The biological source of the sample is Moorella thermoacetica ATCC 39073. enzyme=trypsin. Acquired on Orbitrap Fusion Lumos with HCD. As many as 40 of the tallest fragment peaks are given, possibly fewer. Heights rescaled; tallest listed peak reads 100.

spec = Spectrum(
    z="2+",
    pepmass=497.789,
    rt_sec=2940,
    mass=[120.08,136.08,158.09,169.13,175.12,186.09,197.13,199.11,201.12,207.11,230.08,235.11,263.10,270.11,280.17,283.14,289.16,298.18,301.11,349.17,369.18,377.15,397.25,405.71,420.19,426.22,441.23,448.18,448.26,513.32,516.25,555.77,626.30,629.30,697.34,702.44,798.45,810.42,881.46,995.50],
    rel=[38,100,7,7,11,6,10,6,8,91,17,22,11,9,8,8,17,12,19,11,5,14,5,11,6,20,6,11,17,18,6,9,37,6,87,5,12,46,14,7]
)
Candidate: VPGDLPGLAR (high, 90%)
Explained intensity: 11%
Cleavages seen: 5 of 9
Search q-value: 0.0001
Assigned peaks: [(158.09, "y1-17"), (169.13, "a2"), (175.12, "y1"), (197.13, "b2"), (369.18, "b4"), (448.26, "y9^2+"), (513.32, "y5"), (798.45, "y8")]